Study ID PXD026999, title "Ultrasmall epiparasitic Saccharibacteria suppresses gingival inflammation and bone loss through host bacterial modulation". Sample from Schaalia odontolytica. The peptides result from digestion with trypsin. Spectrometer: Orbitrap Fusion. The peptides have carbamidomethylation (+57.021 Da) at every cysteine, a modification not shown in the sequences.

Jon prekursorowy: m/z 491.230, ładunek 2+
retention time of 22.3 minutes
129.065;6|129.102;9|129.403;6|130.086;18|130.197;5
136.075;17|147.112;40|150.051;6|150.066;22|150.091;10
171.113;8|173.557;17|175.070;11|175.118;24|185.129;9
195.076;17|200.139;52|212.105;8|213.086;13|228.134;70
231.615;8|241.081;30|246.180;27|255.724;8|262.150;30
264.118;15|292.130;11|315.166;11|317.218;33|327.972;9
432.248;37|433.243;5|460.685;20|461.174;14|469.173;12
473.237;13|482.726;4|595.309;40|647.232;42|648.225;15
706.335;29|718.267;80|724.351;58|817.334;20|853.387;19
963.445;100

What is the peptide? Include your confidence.
QEEYDAVK (99%)

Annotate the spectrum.
147.112 y1, 246.180 y2, 317.218 y3, 432.248 y4, 595.309 y5, 724.351 y6, 853.387 y7, 129.102 y1-H2O, 130.086 y1-NH3, 706.335 y6-H2O, 241.081 b2-NH3, 647.232 b5-H2O, 718.267 b6-H2O, 817.334 b7-H2O, 171.113 internal AV, 136.075 imm Y

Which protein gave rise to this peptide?
Malate dehydrogenase (mdh, A0A0V8RY54), residues 316 to 323.

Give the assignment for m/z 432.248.
The identity of the m/z 432.248 peak is y4: the last 4 residues (DAVK), charge 1+.

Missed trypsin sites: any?
Zero.

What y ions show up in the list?
y1, y2, y3, y4, y5, y6 and y7.